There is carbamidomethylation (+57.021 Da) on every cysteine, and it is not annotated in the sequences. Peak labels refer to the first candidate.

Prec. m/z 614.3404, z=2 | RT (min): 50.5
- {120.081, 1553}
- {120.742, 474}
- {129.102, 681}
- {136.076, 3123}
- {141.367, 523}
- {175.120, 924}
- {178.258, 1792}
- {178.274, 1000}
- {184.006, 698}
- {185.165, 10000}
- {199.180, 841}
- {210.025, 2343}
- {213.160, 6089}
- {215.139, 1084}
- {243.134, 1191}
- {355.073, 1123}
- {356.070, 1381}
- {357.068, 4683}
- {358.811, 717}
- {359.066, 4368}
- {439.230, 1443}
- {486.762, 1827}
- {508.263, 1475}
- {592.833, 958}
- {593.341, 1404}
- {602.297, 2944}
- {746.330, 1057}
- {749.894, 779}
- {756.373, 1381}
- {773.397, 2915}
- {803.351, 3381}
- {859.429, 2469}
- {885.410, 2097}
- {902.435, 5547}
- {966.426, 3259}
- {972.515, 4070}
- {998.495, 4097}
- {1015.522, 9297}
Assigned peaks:
- 175.120: y_1 +R
- 439.230: y_3 +YT
- 602.297: y_4 +Y
- 773.397: y_5 +K[Carbamyl]
- 902.435: y_6 +E
- 1015.522: y_7 +I
- 508.263: y_7^2+
- 213.160: b_2 +VI
- 756.373: y_5-17
- 885.410: y_6-17
- 998.495: y_7-17
- 185.165: a_2
- 215.139: internal-IE-28
- 243.134: internal-IE
- 136.076: imm(Y)
What it could be: {"VIIEK[Carbamyl]YYTR": "90%"}
Modifications: carbamylation on K5
Molecular formula: C57H90N14O16
Error: +0.3 ppm
Matched intensity: 56%
Protein: Small ribosomal subunit protein eS17 (Rps17, P63276)
Order not shown by the fragments: V1-I2, Y7-T8

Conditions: Source organism: Mus musculus. Conditions of this sample: material: testis; time: 4 weeks postnatal; extract: 80S ribosome (monosome) proteins. Protease used: trypsin. Fragmentation by HCD; spectra measured on Orbitrap Fusion Lumos.